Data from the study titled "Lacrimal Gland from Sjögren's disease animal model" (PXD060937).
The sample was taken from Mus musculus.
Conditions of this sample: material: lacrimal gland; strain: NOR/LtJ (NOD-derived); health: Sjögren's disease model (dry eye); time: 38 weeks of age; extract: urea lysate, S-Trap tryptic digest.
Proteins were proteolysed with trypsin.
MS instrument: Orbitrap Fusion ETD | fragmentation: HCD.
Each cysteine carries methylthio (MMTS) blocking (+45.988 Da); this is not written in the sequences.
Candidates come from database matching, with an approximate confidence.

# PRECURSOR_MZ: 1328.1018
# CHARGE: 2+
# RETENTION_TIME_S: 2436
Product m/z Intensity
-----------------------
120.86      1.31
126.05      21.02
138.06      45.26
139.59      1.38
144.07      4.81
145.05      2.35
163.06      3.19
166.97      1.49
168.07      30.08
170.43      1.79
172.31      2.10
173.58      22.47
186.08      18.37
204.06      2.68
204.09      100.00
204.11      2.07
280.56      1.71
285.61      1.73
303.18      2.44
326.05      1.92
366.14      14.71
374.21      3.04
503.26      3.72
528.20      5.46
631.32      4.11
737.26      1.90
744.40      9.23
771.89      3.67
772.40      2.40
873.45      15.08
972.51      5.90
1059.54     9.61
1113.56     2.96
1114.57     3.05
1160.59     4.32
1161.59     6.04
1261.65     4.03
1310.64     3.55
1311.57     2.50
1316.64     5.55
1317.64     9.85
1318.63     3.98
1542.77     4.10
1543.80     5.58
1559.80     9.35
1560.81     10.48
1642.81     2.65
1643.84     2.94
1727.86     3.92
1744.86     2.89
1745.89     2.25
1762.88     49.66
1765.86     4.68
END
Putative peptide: ALN(+1095.40)TTSVELQEAQR, probability 90%
Elemental formula: C106H179N23O55; Theoretical neutral mass: 2654.1917 Da; Explained intensity: 72%; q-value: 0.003; Species: Mus musculus; Measured neutral mass: 2654.189 Da
Fragment annotation: HexNAc 204.09 | Y1 1762.88 | HexNAc fragment 138.06 | HexNAc-2H2O 168.07 | HexNAc-H2O 186.08 | y7 873.45 | HexHexNAc 366.14 | Y0 M+1 1560.81 | y9 1059.54 | Y0 1559.80 | y6 744.40 | y10 M+1 1161.59 | y8 972.51 | Hex2HexNAc 528.20 | HexNAc fragment 144.07 | y10 1160.59 | y5 631.32 | y11 1261.65 | y4 503.26 | y3 374.21 | y2 303.18